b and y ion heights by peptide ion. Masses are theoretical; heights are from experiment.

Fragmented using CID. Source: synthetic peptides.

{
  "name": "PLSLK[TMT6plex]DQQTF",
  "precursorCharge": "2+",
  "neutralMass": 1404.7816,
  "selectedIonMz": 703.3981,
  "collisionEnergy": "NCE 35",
  "x": [211.1441, 267.1339, 298.1761, 384.7627, 395.1925, 411.2602, 442.2762, 498.2716, 506.3055, 523.2511, 554.8137, 570.3347, 598.3297, 620.8586, 638.2780, 654.8717, 768.5181, 883.5450, 995.5359, 1011.6036, 1108.6200, 1139.6622, 1195.6520, 1240.7098],
  "h": [2, 4, 4, 9, 4, 2, 8, 6, 11, 5, 5, 38, 22, 100, 9, 9, 22, 26, 13, 16, 5, 5, 12, 1],
  "ann": ["b2", "y2", "b3", "b5(2+)", "y3", "b4", "b6(2+)", "y6(2+)", "b7(2+)", "y4", "y7(2+)", "b8(2+)", "y8(2+)", "b9(2+)", "y5", "y9(2+)", "b5", "b6", "y6", "b7", "y7", "b8", "y8", "b9"]
}

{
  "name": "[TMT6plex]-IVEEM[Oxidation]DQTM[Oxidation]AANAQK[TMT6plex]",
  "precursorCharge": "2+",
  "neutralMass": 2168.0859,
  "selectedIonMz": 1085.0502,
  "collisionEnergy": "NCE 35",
  "x": [343.2543, 376.2757, 442.3227, 504.3343, 571.3653, 575.3714, 689.4144, 700.4079, 760.4515, 831.4886, 847.4433, 913.9268, 962.4702, 978.5240, 1090.5288, 1191.5764, 1207.6302, 1322.6572, 1338.6118, 1409.6489, 1469.6926, 1480.6862, 1594.7290, 1598.7352, 1665.7661, 1727.7777, 1793.8247, 1826.8462],
  "h": [16, 24, 20, 18, 36, 24, 40, 38, 36, 40, 13, 2, 100, 22, 7, 24, 58, 13, 11, 11, 11, 13, 9, 9, 11, 7, 9, 7],
  "ann": ["b1", "y1", "b2", "y2", "b3", "y3", "y4", "b4", "y5", "y6", "b5", "y14(2+)", "b6", "y7", "b7", "b8", "y9", "y10", "b9", "b10", "y11", "b11", "b12", "y12", "b13", "y13", "b14", "y14"]
}

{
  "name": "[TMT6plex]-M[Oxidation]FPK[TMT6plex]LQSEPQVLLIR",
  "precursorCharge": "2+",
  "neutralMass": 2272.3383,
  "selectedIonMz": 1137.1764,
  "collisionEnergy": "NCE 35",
  "x": [838.5509, 875.5430, 949.0773, 1054.6255, 1435.8020, 1750.0789],
  "h": [100, 75, 50, 25, 50, 50],
  "ann": ["y7", "y13(2+)", "y14(2+)", "y9", "b8", "y13"]
}

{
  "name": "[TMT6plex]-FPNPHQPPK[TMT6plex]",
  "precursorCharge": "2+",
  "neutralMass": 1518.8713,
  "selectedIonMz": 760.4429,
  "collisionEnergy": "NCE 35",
  "x": [349.7236, 376.2757, 377.2386, 418.2530, 466.7794, 473.3285, 474.2914, 475.7559, 523.8008, 570.3813, 572.3273, 572.8087, 588.3343, 685.3871, 698.4398, 822.4460, 835.4988, 932.5515, 950.5046, 1047.5574, 1143.6472, 1144.6101],
  "h": [5, 63, 26, 2, 5, 13, 2, 3, 6, 100, 15, 4, 23, 9, 12, 16, 3, 19, 78, 4, 28, 10],
  "ann": ["y4(2+)", "y1", "b1", "y5(2+)", "y6(2+)", "y2", "b2", "b6(2+)", "y7(2+)", "y3", "y8(2+)", "b8(2+)", "b3", "b4", "y4", "b5", "y5", "y6", "b6", "b7", "y8", "b8"]
}

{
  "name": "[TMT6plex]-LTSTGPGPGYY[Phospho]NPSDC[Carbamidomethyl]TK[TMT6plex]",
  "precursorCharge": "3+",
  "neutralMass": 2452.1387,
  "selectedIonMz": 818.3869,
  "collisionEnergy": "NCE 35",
  "x": [319.1807, 343.2543, 376.2757, 444.3019, 468.7365, 477.3234, 525.7580, 531.3340, 632.3817, 637.3541, 647.2728, 689.4031, 728.8045, 752.3810, 757.3152, 786.4559, 805.8416, 834.3524, 839.4130, 843.4774, 882.8787, 911.3895, 936.4658, 940.5301, 961.9133, 997.5516, 1005.4293, 1050.5087, 1055.9531, 1160.6149, 1293.5383, 1403.6445, 1517.6875],
  "h": [1, 3, 15, 2, 16, 5, 8, 2, 8, 8, 6, 11, 6, 9, 4, 100, 12, 2, 6, 14, 5, 7, 13, 2, 2, 5, 3, 9, 3, 5, 5, 5, 7],
  "ann": ["y3(2+)", "b1", "y1", "b2", "y6(2+)", "y2", "y7(2+)", "b3", "b4", "y3", "y8(2+)", "b5", "y9(2+)", "y4", "y10(2+)", "b6", "y11(2+)", "y12(2+)", "y5", "b7", "y13(2+)", "y14(2+)", "y6", "b8", "y15(2+)", "b9", "y16(2+)", "y7", "y17(2+)", "b10", "y8", "b11", "b12"]
}

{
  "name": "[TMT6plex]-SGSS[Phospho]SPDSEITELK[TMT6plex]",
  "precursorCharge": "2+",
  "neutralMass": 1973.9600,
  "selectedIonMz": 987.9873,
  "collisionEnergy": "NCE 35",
  "x": [317.2022, 374.2237, 376.2757, 461.2557, 489.3598, 524.8080, 582.3215, 618.4024, 628.2541, 630.8479, 674.3639, 715.2861, 719.4501, 757.8630, 801.3791, 812.3389, 829.8898, 832.5341, 927.3658, 961.5767, 1048.6088, 1143.4404, 1163.6357, 1256.5245, 1260.6885, 1347.7205, 1357.5721, 1486.6147, 1514.7189, 1599.6989, 1601.7509, 1658.7723],
  "h": [9, 4, 55, 9, 30, 2, 3, 20, 4, 2, 2, 10, 28, 9, 9, 10, 20, 31, 56, 14, 100, 5, 13, 8, 55, 64, 6, 8, 3, 19, 3, 3],
  "ann": ["b1", "b2", "y1", "b3", "y2", "y7(2+)", "y8(2+)", "y3", "b4", "y9(2+)", "y10(2+)", "b5", "y4", "y11(2+)", "y12(2+)", "b6", "y13(2+)", "y5", "b7", "y6", "y7", "b9", "y8", "b10", "y9", "y10", "b11", "b12", "y11", "b13", "y12", "y13"]
}

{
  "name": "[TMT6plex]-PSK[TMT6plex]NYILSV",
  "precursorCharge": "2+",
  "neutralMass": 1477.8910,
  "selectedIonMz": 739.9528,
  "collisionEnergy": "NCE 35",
  "x": [443.2816, 524.8132, 581.3552, 637.8973, 681.4133, 708.3926, 771.5129, 885.5558, 1048.6191, 1065.6505, 1152.6826, 1161.7032],
  "h": [7, 34, 62, 100, 43, 3, 1, 2, 3, 1, 1, 3],
  "ann": ["b4(2+)", "b5(2+)", "b6(2+)", "b7(2+)", "b8(2+)", "y6", "b3", "b4", "b5", "y7", "y8", "b6"]
}

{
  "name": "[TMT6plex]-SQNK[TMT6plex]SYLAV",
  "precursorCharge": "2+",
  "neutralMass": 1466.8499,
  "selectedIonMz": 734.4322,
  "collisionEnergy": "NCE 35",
  "x": [317.2022, 445.2608, 458.7845, 502.3005, 559.3038, 576.3347, 583.8322, 640.3741, 675.8927, 909.5607, 916.5616, 1023.6036, 1151.6622, 1166.6570],
  "h": [2, 3, 6, 8, 2, 1, 54, 100, 100, 2, 1, 3, 2, 1],
  "ann": ["b1", "b2", "b4(2+)", "b5(2+)", "b3", "y8(2+)", "b6(2+)", "b7(2+)", "b8(2+)", "y6", "b4", "y7", "y8", "b6"]
}

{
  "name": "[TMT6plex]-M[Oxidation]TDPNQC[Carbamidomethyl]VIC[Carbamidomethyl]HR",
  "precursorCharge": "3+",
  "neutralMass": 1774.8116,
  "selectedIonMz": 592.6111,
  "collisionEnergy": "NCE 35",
  "x": [175.1190, 293.1499, 312.1779, 342.6841, 377.2056, 422.6995, 472.2085, 478.2533, 486.7288, 543.7502, 585.2926, 593.2802, 649.7900, 684.3610, 690.3330, 700.3139, 801.3572, 804.3759, 844.3917, 932.4345, 972.4502],
  "h": [11, 11, 17, 11, 11, 17, 61, 44, 17, 28, 100, 6, 11, 67, 11, 11, 44, 22, 61, 11, 17],
  "ann": ["y1", "y4(2+)", "y2", "y5(2+)", "b1", "y6(2+)", "y3", "b2", "y7(2+)", "y8(2+)", "y4", "b3", "y10(2+)", "y5", "b4", "y11(2+)", "b11(2+)", "b5", "y6", "b6", "y7"]
}

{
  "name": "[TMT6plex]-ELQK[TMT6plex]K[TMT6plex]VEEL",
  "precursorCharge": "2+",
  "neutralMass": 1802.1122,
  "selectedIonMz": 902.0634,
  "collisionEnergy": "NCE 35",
  "x": [359.2128, 472.2969, 479.3103, 600.3555, 602.3893, 657.9393, 666.4186, 707.4734, 722.9606, 771.9948, 836.5161, 846.5134, 957.6133, 1203.7712, 1314.8712, 1331.8298, 1444.9139],
  "h": [6, 5, 1, 5, 3, 10, 6, 39, 36, 98, 100, 9, 6, 7, 3, 4, 7],
  "ann": ["b1", "b2", "b4(2+)", "b3", "y6(2+)", "b5(2+)", "y7(2+)", "b6(2+)", "y8(2+)", "b7(2+)", "b8(2+)", "y5", "b4", "y6", "b5", "y7", "y8"]
}

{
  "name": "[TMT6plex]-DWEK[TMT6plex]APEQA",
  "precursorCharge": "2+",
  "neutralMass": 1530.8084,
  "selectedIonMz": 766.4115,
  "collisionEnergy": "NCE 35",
  "x": [345.1971, 444.2089, 509.2921, 515.2460, 531.2765, 544.8107, 593.3370, 594.3165, 657.8583, 660.3190, 721.8876, 872.5039, 1001.5465, 1017.5770, 1088.6140, 1185.6669, 1187.6259, 1314.7095],
  "h": [32, 12, 31, 5, 28, 52, 11, 2, 84, 35, 100, 29, 8, 15, 40, 3, 35, 2],
  "ann": ["b1", "y4", "b4(2+)", "y5", "b2", "b5(2+)", "b6(2+)", "y8(2+)", "b7(2+)", "b3", "b8(2+)", "y6", "y7", "b4", "b5", "b6", "y8", "b7"]
}

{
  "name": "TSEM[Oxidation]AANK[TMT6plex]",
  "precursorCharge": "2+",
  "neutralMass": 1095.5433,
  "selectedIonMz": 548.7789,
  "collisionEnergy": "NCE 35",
  "x": [316.7001, 318.1296, 376.2757, 390.2178, 454.7391, 465.1650, 490.3187, 498.2551, 536.2021, 561.3558, 607.2392, 632.3929, 721.2821, 779.4283, 908.4709],
  "h": [1, 4, 55, 19, 46, 18, 100, 7, 23, 67, 31, 38, 17, 13, 2],
  "ann": ["y4(2+)", "b3", "y1", "y5(2+)", "y6(2+)", "b4", "y2", "y7(2+)", "b5", "y3", "b6", "y4", "b7", "y5", "y6"]
}

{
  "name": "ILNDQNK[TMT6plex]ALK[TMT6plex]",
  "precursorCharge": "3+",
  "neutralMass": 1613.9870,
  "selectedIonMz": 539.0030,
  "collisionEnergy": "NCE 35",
  "x": [227.1754, 341.2183, 376.2757, 456.2453, 459.3311, 489.3598, 516.3525, 528.3060, 560.3969, 563.8245, 580.3818, 584.3038, 620.3666, 637.8953, 694.9167, 698.3468, 751.4587],
  "h": [6, 4, 57, 8, 20, 50, 36, 36, 49, 26, 23, 4, 28, 25, 100, 3, 5],
  "ann": ["b2", "b3", "y1", "b4", "y4(2+)", "y2", "y5(2+)", "b7(2+)", "y3", "b8(2+)", "y6(2+)", "b5", "b9(2+)", "y7(2+)", "y8(2+)", "b6", "y9(2+)"]
}